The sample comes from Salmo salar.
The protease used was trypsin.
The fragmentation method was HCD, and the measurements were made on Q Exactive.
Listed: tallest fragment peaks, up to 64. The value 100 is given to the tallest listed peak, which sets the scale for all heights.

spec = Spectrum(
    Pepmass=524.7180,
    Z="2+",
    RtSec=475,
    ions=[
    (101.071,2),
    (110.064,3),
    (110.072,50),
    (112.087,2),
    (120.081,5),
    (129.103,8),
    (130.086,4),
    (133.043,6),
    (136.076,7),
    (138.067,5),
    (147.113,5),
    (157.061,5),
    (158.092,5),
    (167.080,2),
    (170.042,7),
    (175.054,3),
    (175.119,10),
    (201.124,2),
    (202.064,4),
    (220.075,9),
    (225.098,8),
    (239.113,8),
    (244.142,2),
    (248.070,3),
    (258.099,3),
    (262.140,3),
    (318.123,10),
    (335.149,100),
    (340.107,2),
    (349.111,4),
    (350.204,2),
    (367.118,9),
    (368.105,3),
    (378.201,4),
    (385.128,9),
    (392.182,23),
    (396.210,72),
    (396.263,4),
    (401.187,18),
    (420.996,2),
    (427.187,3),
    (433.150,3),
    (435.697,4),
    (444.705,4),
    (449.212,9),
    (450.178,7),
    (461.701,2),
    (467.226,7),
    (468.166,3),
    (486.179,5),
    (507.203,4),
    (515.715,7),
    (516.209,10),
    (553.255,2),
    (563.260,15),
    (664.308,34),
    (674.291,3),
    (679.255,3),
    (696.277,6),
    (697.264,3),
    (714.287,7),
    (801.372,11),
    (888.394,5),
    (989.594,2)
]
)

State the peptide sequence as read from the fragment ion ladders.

The precursor appears at m/z 524.7180 with charge 2+; its neutral mass is 1047.421 Da.

y ladder as read from the C-terminus, with water plus a proton (19.018) as the base:
y1 175.119: +156.101 = R
y2 335.149: +160.030 = C(+57.02)
y3 450.178: +115.029 = D
y4 563.260: +113.082 = L/I
y5 664.308: +101.048 = T
y6 801.372: +137.064 = H
y7 888.394: +87.022 = S
From: last y ion; to: whole peptide (MH+); difference: 160.03 = C(+57.02)

The b-ion series, read from the N-terminus, with a start of 1.007 (one proton):
b2 248.070: +247.063 = a gap that may be C(+57.02) + S (this step gives no order)
b3 385.128: +137.058 = H
b4 486.179: +101.051 = T
b6 714.287: +228.108 = a gap that may be D + L/I, or E + V, or M + P (this step gives no order)
What remains between the final b ion and the whole peptide (MH+, less water)? 316.13 = a gap that may be C(+57.02) + R (this step gives no order)

Peptide matched to the spectrum: C(+57.02)SHTLDC(+57.02)R, computed mass 1047.423 Da. The steps do not tell L from I, so the letters chosen there are not shown by the ladders.

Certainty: 0.99
Peak assignments:
  110.072 immonium H
  112.087 immonium R-17
  133.043 a1
  158.092 y1-17
  175.119 y1
  220.075 a2
  225.098 int SH
  239.113 int HT
  248.070 b2
  318.123 y2-17
  335.149 y2
  367.118 b3-18
  385.128 b3
  392.182 y6-18^2
  401.187 y6^2
  433.150 y3-17
  435.697 y7-18^2
  444.705 y7^2
  450.178 y3
  467.226 int HTLD
  468.166 b4-18
  486.179 b4
  515.715 precursor-18^2
  516.209 precursor-17^2
  563.260 y4
  664.308 y5
  696.277 b6-18
  714.287 b6
  801.372 y6
  888.394 y7